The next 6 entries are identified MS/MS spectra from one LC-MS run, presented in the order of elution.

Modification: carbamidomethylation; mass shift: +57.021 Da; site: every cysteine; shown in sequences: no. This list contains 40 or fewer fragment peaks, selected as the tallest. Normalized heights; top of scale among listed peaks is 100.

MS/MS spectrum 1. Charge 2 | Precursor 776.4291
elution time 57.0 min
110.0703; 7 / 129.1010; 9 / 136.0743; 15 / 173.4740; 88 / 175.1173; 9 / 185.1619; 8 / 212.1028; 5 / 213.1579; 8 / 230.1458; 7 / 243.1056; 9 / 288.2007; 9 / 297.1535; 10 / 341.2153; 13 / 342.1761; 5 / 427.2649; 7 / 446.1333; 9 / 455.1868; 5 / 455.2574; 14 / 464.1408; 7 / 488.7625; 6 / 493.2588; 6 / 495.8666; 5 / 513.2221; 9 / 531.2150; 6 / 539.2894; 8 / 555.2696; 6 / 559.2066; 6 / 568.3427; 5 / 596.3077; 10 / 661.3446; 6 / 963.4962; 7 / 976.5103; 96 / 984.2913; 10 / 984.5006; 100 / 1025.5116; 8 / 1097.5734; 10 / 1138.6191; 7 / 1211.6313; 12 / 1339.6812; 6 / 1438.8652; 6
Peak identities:
* 984.5006 = y8+
* 455.2574 = b4+
* 341.2153 = b3+
* 1211.6313 = y10+
* 175.1173 = y1+
* 185.1619 = a2+
* 213.1579 = b2+
* 427.2649 = a4+
* 1339.6812 = y11+
* 661.3446 = y11-H2O++
* 568.3427 = b5+
* 455.1868 = int(PNNE)
* 342.1761 = int(VQN)
Top candidate: IVQNIPNNELIER - 0.90
Modifications: none
Precursor error: +1.3 ppm
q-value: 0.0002
Order not shown by the fragments: I1-V2, P6-E12

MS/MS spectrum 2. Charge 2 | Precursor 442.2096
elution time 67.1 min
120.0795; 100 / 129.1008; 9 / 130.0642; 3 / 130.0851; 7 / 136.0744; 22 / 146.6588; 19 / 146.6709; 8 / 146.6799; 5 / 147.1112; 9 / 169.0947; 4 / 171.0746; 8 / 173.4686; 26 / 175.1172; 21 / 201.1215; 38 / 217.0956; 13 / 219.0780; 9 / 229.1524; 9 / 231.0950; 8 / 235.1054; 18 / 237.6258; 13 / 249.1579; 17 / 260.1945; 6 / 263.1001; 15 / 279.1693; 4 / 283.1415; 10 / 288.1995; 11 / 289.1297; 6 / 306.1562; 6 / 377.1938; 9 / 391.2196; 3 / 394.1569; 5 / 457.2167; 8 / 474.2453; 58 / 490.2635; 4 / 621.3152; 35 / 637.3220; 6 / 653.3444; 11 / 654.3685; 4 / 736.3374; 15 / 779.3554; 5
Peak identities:
* 120.0795 = Imm-F
* 474.2453 = y4+
* 621.3152 = y5+
* 175.1172 = y1+
* 235.1054 = a2+
* 263.1001 = b2+
* 736.3374 = y6+
* 237.6258 = y4++
* 377.1938 = y3+
* 457.2167 = y4-NH3+
* 289.1297 = y2-NH3+
* 306.1562 = y2+
* 169.0947 = int(PA)
Top candidate: FDFPAMR - 0.99
Modifications: none
Precursor error: -1.3 ppm
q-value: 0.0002
Order not shown by the fragments: none

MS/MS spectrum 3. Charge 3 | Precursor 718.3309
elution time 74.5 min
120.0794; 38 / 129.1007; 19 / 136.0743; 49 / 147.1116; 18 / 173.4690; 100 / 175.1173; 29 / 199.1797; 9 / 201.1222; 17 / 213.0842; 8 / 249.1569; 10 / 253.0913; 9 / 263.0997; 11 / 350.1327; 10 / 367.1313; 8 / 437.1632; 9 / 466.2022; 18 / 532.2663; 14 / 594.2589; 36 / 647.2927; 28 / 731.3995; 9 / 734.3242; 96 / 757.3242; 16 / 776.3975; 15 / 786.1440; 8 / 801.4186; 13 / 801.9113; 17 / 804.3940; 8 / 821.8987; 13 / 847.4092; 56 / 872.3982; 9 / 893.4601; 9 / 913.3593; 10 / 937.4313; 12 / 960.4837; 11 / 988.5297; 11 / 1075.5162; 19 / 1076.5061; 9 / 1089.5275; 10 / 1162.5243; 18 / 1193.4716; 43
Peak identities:
* 734.3242 = y6+
* 847.4092 = y7+
* 136.0743 = Imm-Y
* 1193.4716 = b10+
* 120.0794 = Imm-F
* 594.2589 = b5+
* 175.1173 = y1+
* 647.2927 = y5+
* 1075.5162 = y9+
* 466.2022 = b4+
* 201.1222 = int(LS)
* 757.3242 = b6+
* 532.2663 = y4+
* 960.4837 = y8+
* 263.0997 = int(FD)
* 350.1327 = int(SFD)
* 913.3593 = b8-H2O+
* 253.0913 = b2+
* 437.1632 = int(SSFD)
* 367.1313 = b3+
Top candidate: DHNVQYSSFDILSDEEVR - 0.99
Modifications: none
Precursor error: -0.0 ppm
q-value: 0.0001
Order not shown by the fragments: D1-H2, S7-F9, E15-V17

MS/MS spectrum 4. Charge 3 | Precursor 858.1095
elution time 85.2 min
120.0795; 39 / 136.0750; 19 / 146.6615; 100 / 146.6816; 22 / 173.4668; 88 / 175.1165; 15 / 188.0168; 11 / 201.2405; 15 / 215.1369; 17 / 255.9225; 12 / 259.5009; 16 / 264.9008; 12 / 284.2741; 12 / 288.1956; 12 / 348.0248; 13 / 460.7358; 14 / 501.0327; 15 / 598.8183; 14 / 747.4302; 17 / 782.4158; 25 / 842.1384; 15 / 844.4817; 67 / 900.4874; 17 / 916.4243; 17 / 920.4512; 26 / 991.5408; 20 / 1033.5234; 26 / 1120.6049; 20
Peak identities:
* 844.4817 = y8+
* 120.0795 = Imm-F
* 920.4512 = b9+
* 1033.5234 = b10+
* 991.5408 = y9+
* 747.4302 = y7+
* 175.1165 = y1+
* 460.7358 = b9++
Top candidate: RGPTQGPPEIFSDAQFPSLLSTAR - 0.90
Modifications: none
Precursor error: -0.6 ppm
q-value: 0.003
Order not shown by the fragments: R1-E9, F11-Q15, S18-A23

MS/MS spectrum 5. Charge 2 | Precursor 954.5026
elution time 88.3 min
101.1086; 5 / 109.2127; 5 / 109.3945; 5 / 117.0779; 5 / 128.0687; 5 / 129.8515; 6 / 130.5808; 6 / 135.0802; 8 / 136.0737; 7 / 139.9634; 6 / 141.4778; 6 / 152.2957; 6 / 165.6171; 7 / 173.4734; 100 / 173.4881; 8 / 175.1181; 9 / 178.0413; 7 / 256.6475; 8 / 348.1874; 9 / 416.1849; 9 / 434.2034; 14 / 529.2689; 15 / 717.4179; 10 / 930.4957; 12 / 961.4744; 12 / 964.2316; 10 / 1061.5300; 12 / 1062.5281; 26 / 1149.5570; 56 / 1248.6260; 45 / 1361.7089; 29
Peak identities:
* 1149.5570 = y10+
* 1248.6260 = y11+
* 1361.7089 = y12+
* 1062.5281 = y9+
* 529.2689 = b5-H2O+
* 434.2034 = b4+
* 961.4744 = y8+
* 717.4179 = y6+
* 175.1181 = y1+
* 416.1849 = b4-H2O+
Top candidate: GFQTLLVSTEDNITTIR - 0.90
Modifications: none
Precursor error: -4.9 ppm
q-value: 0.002
Order not shown by the fragments: G1-T4, E10-D11, N12-I16

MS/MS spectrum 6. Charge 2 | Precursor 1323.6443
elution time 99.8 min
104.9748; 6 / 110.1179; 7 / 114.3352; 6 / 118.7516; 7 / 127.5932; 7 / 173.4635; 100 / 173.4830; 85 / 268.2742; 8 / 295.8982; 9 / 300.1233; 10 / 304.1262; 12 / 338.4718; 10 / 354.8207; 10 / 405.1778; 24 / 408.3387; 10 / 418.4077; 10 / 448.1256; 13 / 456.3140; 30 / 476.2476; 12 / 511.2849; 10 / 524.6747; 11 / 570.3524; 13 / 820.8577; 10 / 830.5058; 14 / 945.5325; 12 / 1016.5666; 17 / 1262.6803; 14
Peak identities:
* 456.3140 = y4+
* 405.1778 = b4+
* 1016.5666 = y9+
* 830.5058 = y7+
* 570.3524 = y5+
* 945.5325 = y8+
* 511.2849 = b6-CH4SO+
Top candidate: TVGM[Oxidation]VAGDEESYEVFADLFNPVIK - 0.90
Modifications: oxidation on M4
Precursor error: +6.4 ppm
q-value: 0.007
Order not shown by the fragments: T1-M4, V5-F15, L18-F19, P21-K24

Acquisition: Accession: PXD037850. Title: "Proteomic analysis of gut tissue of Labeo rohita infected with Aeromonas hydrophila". Organism: Labeo rohita. Sample conditions: material: intestine tissue; treatment: vehicle (PBS injection); time: 48 hours post infection. Cleavage enzyme: trypsin. These are HCD spectra acquired on Orbitrap Fusion.